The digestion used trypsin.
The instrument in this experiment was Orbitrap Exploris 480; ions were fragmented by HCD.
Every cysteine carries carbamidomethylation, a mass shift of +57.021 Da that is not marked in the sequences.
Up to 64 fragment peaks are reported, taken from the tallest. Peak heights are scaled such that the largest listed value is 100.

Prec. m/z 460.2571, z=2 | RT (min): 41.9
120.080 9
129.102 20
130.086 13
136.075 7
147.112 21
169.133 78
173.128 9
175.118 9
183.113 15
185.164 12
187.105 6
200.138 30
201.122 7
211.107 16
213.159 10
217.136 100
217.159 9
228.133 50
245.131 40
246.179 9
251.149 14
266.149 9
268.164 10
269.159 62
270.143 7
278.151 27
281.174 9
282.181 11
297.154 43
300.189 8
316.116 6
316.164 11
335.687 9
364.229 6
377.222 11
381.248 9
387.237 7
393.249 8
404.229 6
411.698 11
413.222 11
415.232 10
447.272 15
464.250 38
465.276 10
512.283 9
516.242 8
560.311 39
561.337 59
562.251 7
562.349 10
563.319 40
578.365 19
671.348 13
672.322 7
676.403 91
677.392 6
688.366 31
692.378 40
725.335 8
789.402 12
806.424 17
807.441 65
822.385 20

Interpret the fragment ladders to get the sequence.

The neutral mass of the precursor (m/z 460.2571, 2+) is 918.500 Da.

y-ion series, C-terminus onward, starting at 19.018 (water plus a proton):
y1 147.112: +128.094 = K
y2 246.179: +99.067 = V
y3 393.249: +147.070 = F
y5 561.337: +168.088 = a gap that fits A + P (order open)
y6 692.378: +131.041 = M
y7 806.424: +114.046 = N
What is left from the last y ion to MH+: 113.08 = L/I

So far the sequence reads LNM<168.088>FVK, with masses in place of the unread parts. Each L may be isoleucine.

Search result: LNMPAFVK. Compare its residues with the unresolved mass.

168.088: PA, 168.090 by calculation
The whole peptide comes to 918.500 Da, against 918.500 measured.

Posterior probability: 99%
Explained peaks: 120.080 -> imm(F); 129.102 -> y1-H2O; 130.086 -> y1-NH3; 147.112 -> y1; 200.138 -> a2; 211.107 -> b2-NH3; 228.133 -> b2; 246.179 -> y2; 281.174 -> y5²⁺; 316.164 -> int(PAF); 393.249 -> y3; 415.232 -> int(PAFV); 561.337 -> y5; 692.378 -> y6; 789.402 -> y7-NH3; 806.424 -> y7